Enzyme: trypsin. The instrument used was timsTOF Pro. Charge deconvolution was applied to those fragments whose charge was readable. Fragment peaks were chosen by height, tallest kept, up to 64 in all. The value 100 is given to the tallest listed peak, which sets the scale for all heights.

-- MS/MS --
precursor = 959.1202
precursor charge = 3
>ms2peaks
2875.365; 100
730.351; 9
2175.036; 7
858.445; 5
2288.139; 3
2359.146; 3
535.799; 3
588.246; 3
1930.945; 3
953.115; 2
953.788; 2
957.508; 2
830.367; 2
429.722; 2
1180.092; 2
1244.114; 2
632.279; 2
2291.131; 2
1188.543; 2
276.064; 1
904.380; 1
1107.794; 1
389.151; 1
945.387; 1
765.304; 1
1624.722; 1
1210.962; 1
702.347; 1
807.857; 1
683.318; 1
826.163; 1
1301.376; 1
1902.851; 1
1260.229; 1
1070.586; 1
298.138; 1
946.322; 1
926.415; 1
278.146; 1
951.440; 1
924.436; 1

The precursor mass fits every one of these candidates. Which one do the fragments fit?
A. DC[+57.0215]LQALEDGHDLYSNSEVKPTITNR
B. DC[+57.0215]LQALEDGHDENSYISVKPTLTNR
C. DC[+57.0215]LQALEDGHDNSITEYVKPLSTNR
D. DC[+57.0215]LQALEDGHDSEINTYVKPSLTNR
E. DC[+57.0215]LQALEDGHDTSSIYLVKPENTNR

The answer is DC[+57.0215]LQALEDGHDTSSIYLVKPENTNR, option E.

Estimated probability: 99%
Assignments:
276.064  b(2)
389.151  b(3)
429.722  y(7)^2+
535.799  y(9)^2+
588.246  b(5)
683.318  b(6)-18
730.351  y(6)
765.304  b(14)^2+
830.367  b(7)
858.445  y(7)
945.387  b(8)
953.115  precursor-18^3+
957.508  y(8)
1070.586  y(9)
1180.092  y(21)^2+
1244.114  y(22)^2+
1624.722  b(15)-18
1930.945  y(17)
2175.036  y(19)
2288.139  y(20)
2359.146  y(21)